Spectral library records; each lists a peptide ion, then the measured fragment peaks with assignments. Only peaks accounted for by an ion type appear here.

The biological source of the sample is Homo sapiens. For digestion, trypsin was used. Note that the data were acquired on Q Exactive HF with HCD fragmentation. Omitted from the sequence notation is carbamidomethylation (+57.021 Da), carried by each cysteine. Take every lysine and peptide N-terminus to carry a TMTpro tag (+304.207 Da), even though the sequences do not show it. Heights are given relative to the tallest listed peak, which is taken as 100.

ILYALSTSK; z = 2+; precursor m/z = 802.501
418.299,100% [b1]
531.383,59% [b2]
765.484,50% [b4]
726.433,47% [y4]
694.447,47% [b3]
390.304,44% [a1]
305.215,39% [intact tag]
451.320,32% [y1]
878.569,29% [b5]
839.517,28% [y5]
910.555,25% [y6]
538.352,25% [y2]
639.401,25% [y3]
1186.703,23% [y8]
1073.617,21% [y7]
965.600,12% [b6]
666.451,10% [a3]
1048.641,7% [b7-H2O]
348.192,5% [int. LYA]
947.586,5% [b6-H2O]
737.489,4% [a4]
503.390,3% [a2]
708.422,3% [y4-H2O]
850.573,3% [a5]
821.507,3% [y5-H2O]
1153.682,3% [b8]
Conf.: confident

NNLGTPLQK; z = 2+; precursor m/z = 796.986
789.516,100% [y4]
804.454,59% [b5]
451.320,45% [y1]
533.301,36% [b2]
646.385,31% [b3]
703.406,29% [b4]
947.586,25% [y6]
579.379,24% [y2]
419.258,23% [b1]
618.390,20% [a3]
776.460,20% [a5]
305.214,19% [intact tag]
1014.592,14% [b7]
890.564,11% [y5]
1142.654,11% [b8]
786.444,10% [b5-H2O]
562.351,8% [y2-NH3]
788.472,8% [precursor-NH3^2+]
787.432,7% [b5-NH3]
505.306,7% [a2]
1060.672,6% [y7]
628.379,6% [b3-H2O]
787.981,5% [precursor-H2O^2+]
1174.716,5% [y8]
692.464,5% [y3]
391.262,5% [a1]
986.599,4% [a7]
339.203,4% [int. PLQ]
561.370,4% [y2-H2O]
929.572,4% [y6-H2O]
772.490,3% [y4-NH3]
686.381,2% [b4-NH3]
Conf.: confident

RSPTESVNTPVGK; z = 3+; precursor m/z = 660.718
508.342,100% [y2]
704.464,89% [y4]
588.321,40% [b8^2+]
607.410,35% [y3]
169.134,26% [int. PV-CO]
451.320,22% [y1]
1248.692,21% [a9]
638.847,18% [b9^2+]
352.735,17% [y4^2+]
1175.634,16% [b8]
481.766,16% [b6^2+]
1033.597,14% [a7]
197.128,11% [int. PV]
629.837,11% [b9-H2O^2+]
305.214,11% [intact tag]
1276.686,10% [b9]
875.494,10% [b5]
805.512,8% [y5]
962.524,7% [b6]
531.303,7% [b7^2+]
1258.672,7% [b9-H2O]
1061.591,6% [b7]
919.554,6% [y6]
1147.635,5% [a8]
461.316,5% [b1]
438.250,4% [b5^2+]
736.907,4% [b11^2+]
Conf.: confident

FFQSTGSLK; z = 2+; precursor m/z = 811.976
451.321,100% [y1]
305.215,59% [intact tag]
452.283,55% [b1]
564.405,26% [y2]
727.411,25% [b3]
708.460,23% [y4]
896.539,23% [y6]
599.353,22% [b2]
424.288,22% [a1]
1171.668,20% [y8]
809.509,17% [y5]
651.436,15% [y3]
814.446,12% [b4]
1024.600,9% [y7]
915.497,8% [b5]
972.513,8% [b6]
1154.617,8% [b8-H2O]
699.417,7% [a3]
571.358,7% [a2]
Conf.: confident

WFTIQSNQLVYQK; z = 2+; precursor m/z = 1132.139
742.443,100% [y3]
491.294,73% [b1]
451.321,68% [y1]
739.411,59% [b3]
579.379,43% [y2]
852.496,43% [b4]
638.363,42% [b2]
841.512,38% [y4]
305.215,36% [intact tag]
980.554,36% [b5]
463.299,34% [a1]
1309.689,20% [b8]
1422.773,18% [b9]
954.596,17% [y5]
1521.841,17% [b10]
1283.731,16% [y8]
834.485,15% [b4-H2O]
721.400,13% [b3-H2O]
562.352,13% [y2-NH3]
824.500,12% [a4]
1067.586,11% [b6]
610.368,11% [a2]
1181.629,10% [b7]
1394.767,10% [y9-NH3]
1411.790,10% [y9]
1123.631,10% [precursor-NH3^2+]
1196.697,9% [y7]
1082.656,8% [y6]
711.415,6% [a3]
561.369,6% [y2-H2O]
1772.991,5% [y12]
1625.921,5% [y11]
1684.911,5% [b11]
330.141,4% [int. QSN]
443.225,4% [int. IQSN]
1065.631,4% [y6-NH3]
1524.881,4% [y10]
1405.750,4% [b9-NH3]
952.561,4% [a5]
1504.816,3% [b10-NH3]
Conf.: confident

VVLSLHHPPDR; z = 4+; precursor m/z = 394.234
404.283,100% [b1]
484.252,79% [y4]
110.072,59% [Imm-H]
503.352,44% [b2]
305.215,34% [intact tag]
175.119,31% [y1]
621.311,29% [y5]
376.288,29% [a1]
338.182,20% [int. SLH]
387.199,12% [y3]
275.125,12% [int. HH]
320.172,10% [int. SLH-H2O]
466.242,9% [y4-H2O]
242.630,7% [y4^2+]
467.222,7% [y4-NH3]
247.130,6% [int. HH-CO]
479.747,6% [y8^2+]
379.688,5% [y6^2+]
251.149,5% [int. LH]
311.159,5% [y5^2+]
475.242,5% [int. SLHH]
758.370,4% [y6]
616.435,4% [b3]
451.266,4% [int. LSLH]
475.357,3% [a2]
388.207,3% [int. LHH]
370.173,3% [y3-NH3]
603.300,3% [y5-H2O]
290.146,3% [y2]
310.141,3% [int. PPD]
112.087,2% [Imm-R-NH3]
235.119,2% [int. HP]
158.092,2% [y1-NH3]
Conf.: confident